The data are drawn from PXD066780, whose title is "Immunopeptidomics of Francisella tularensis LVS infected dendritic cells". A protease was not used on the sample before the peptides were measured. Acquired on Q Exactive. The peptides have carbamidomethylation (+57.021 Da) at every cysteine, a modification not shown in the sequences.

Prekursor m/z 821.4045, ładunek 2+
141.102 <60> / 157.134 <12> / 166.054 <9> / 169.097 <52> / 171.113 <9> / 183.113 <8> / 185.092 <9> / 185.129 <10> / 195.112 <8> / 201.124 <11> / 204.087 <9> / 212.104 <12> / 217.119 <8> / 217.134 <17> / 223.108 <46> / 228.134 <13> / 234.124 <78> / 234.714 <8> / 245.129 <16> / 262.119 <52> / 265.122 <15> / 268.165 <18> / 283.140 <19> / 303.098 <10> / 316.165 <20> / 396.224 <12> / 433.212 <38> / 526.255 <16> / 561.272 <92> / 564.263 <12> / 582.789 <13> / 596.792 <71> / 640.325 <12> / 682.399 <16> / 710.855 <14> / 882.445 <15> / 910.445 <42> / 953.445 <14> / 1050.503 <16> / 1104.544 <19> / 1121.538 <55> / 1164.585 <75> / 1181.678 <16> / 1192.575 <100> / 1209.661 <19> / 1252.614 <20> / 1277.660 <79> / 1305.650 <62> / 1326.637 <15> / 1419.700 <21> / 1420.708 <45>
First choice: APFYTRSSPNALNFG
Probability: 99%
Mods: none | Elemental formula: C75H108N20O22 | Calculated mass: 1640.7947 Da | Error: -0.2 ppm | Bonds covered: 7 of 14 | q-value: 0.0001 | Protein match: Endothelin-converting enzyme 1 (Ece1, Q4PZA2) | Order not fixed by the main ion series: A1-P2, Y4-S8, P9-N10, F14-G15
Interpreted peaks:
ion	m/z
y2	223.108
y12	1326.637
b2	169.097
b3	316.165
b8	910.445
b10	1121.538
b10^2	561.272
b11	1192.575
b11^2	596.792
b12	1305.650
b13	1419.700
y4-NH3	433.212
a2	141.102
a8	882.445
a11	1164.585
a12	1277.660
int AL-CO	157.134
int SP	185.092
int AL	185.129
int PN	212.104
int PF-CO	217.134
int LN	228.134
int NF-CO	234.124
int PF	245.129
int NF	262.119
int PNA	283.140
int PNAL	396.224